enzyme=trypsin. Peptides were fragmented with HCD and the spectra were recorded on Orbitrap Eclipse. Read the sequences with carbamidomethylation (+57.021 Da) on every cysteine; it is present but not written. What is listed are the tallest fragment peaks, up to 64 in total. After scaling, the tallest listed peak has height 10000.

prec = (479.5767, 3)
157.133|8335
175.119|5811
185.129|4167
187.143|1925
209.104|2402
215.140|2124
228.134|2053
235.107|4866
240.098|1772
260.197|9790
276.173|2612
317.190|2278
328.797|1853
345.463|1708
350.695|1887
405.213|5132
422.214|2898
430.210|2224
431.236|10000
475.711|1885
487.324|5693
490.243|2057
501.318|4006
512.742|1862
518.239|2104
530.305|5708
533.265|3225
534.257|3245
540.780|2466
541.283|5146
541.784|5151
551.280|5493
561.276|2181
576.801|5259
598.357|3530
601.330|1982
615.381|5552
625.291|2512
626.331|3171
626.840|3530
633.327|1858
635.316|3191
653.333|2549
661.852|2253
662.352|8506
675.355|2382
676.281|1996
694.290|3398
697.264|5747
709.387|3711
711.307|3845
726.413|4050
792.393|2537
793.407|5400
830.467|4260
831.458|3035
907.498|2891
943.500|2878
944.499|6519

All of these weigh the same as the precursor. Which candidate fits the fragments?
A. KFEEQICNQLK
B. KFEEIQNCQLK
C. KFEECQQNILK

Selected: C, KFEECQQNILK.

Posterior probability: 99%
Interpreted peaks: 260.197 [y(2)], 487.324 [y(4)], 615.381 [y(5)], 405.213 [b(3)], 726.413 [y(6)-17], 598.357 [y(5)-17], 694.290 [b(5)], 534.257 [b(4)], 276.173 [b(2)], 676.281 [b(5)-18], 187.143 [y(3)(2+)], 475.711 [b(7)(2+)]